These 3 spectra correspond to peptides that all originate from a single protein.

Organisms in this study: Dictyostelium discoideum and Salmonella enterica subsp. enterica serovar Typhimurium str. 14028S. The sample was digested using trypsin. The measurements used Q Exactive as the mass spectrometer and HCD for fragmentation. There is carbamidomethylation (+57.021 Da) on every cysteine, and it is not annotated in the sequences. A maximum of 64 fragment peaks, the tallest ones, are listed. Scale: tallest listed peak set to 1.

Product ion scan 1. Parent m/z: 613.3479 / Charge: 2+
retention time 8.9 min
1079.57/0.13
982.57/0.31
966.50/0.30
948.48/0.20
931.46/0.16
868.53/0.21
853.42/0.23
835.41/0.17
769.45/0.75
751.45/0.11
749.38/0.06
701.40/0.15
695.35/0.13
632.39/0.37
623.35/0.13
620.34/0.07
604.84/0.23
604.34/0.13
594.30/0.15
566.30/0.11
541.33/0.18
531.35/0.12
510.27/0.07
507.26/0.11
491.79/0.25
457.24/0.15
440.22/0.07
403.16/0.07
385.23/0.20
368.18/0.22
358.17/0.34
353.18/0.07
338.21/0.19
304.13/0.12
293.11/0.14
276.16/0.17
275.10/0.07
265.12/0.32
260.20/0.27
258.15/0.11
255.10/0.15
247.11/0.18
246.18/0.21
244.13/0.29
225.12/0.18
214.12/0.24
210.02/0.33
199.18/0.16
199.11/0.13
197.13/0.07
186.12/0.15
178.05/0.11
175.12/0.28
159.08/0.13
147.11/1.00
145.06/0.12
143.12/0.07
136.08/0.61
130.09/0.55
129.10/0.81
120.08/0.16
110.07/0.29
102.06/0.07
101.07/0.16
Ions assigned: 147.11 [y1 +K]; 260.20 [y2 +I]; 531.35 [y5 +GTL]; 632.39 [y6 +T]; 769.45 [y7 +H]; 385.23 [y7^2]; 868.53 [y8 +V]; 982.57 [y9 +N]; 491.79 [y9^2]; 541.33 [y10^2 +V]; 145.06 [b2 +SG]; 244.13 [b3 +V]; 358.17 [b4 +N]; 457.24 [b5 +V]; 594.30 [b6 +H]; 695.35 [b7 +T]; 853.42 [b9 +GT]; 966.50 [b10 +L]; 1079.57 [b11 +I]; 129.10 [y1-H2O]; 130.09 [y1-NH3]; 751.45 [y7-H2O]; 440.22 [b5-NH3]; 368.18 [b8-NH3^2]; 835.41 [b9-H2O]; 948.48 [b10-H2O]; 566.30 [a6]; 604.34 [precursor-H2O^2]; 604.84 [precursor-NH3^2]; 159.08 [TG internal]; 186.12 [VN-CO internal]; 214.12 [VN internal]; 110.07 [H immonium]
Best candidate: SGVNVHTGTLIK (0.99)

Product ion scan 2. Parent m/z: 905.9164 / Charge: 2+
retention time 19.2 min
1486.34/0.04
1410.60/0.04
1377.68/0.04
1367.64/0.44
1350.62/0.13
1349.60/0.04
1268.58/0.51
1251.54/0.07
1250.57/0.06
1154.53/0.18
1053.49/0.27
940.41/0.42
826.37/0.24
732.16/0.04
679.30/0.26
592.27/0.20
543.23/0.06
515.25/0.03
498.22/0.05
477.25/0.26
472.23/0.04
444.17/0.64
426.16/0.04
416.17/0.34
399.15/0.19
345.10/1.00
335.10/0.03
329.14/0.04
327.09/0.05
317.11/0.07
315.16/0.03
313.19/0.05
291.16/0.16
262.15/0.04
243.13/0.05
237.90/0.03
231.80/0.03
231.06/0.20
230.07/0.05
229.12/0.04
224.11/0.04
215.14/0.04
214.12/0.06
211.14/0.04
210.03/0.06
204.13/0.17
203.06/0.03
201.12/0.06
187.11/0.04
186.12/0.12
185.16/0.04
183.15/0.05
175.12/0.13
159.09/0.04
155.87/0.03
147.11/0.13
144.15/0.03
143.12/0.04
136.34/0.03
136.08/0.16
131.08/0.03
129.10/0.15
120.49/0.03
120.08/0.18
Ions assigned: 147.11 [y1 +K]; 204.13 [y2 +G]; 291.16 [y3 +S]; 477.25 [y4 +W]; 592.27 [y5 +D]; 679.30 [y6 +S]; 826.37 [y7 +F]; 940.41 [y8 +N]; 1053.49 [y9 +L]; 1154.53 [y10 +T]; 1268.58 [y11 +N]; 1367.64 [y12 +V]; 231.06 [b2 +DD]; 345.10 [b3 +N]; 444.17 [b4 +V]; 543.23 [b5 +V]; 129.10 [y1-H2O]; 186.12 [y2-H2O]; 187.11 [y2-NH3]; 1250.57 [y11-H2O]; 1251.54 [y11-NH3]; 1350.62 [y12-NH3]; 327.09 [b3-H2O]; 426.16 [b4-H2O]; 203.06 [a2]; 317.11 [a3]; 416.17 [a4]; 515.25 [a5]; 214.12 [NV internal]; 215.14 [TL internal]; 230.07 [DN internal]; 313.19 [NVV internal]; 315.16 [VNT internal]; 329.14 [DNV internal]; 120.08 [F immonium]; 159.09 [W immonium]
Best candidate: DDNVVNTLNFSDWSGK (0.99)

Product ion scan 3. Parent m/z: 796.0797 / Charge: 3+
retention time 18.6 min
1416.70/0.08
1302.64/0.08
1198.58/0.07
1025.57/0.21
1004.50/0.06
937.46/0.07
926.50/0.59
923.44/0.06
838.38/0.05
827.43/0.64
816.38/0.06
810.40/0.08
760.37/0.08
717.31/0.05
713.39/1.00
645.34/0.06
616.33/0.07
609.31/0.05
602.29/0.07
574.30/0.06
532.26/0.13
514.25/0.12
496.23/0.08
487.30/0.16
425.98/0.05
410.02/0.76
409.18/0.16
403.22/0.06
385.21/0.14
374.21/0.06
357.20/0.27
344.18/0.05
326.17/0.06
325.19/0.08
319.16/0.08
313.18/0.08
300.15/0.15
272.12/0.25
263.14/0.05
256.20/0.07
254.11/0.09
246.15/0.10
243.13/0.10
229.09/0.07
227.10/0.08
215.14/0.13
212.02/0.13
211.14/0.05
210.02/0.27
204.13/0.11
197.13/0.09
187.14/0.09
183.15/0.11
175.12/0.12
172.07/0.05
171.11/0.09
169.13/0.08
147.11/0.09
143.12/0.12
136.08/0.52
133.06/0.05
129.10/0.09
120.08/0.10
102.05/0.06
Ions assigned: 175.12 [y1 +R]; 246.15 [y2 +A]; 374.21 [y3 +Q]; 487.30 [y4 +L]; 616.33 [y5 +E]; 713.39 [y6 +P]; 357.20 [y6^2]; 827.43 [y7 +N]; 926.50 [y8 +V]; 1025.57 [y9 +V]; 403.22 [b4]; 532.26 [b5 +E]; 645.34 [b6 +I]; 760.37 [b7 +D]; 1198.58 [b12]; 810.40 [y7-NH3]; 272.12 [b3-H2O]; 385.21 [b4-H2O]; 514.25 [b5-H2O]; 172.07 [NG internal]; 183.15 [PI-CO internal]; 187.14 [TL-CO internal]; 197.13 [TL-H2O internal]; 211.14 [PI internal]; 215.14 [TL internal]; 227.10 [PE internal]; 229.09 [NGG internal]; 243.13 [LE internal]; 263.14 [YV internal]; 313.18 [VVN internal]; 325.19 [PIN internal]; 326.17 [IDP internal]; 344.18 [TLE internal]; 602.29 [PINGGY internal]; 102.05 [E immonium]; 136.08 [Y immonium]
Best candidate: STTLEIDPINGGYVVNPELQAR (0.99)

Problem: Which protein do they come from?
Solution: Apoptosis-inducing factor 1, mitochondrial (aif, Q9GRX6, Dictyostelium discoideum).

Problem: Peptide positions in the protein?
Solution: DDNVVNTLNFSDWSGK (148-163), SGVNVHTGTLIK (311-322), STTLEIDPINGGYVVNPELQAR (363-384).

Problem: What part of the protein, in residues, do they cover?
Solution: The protein has 532 residues and they cover 50 of them (9%).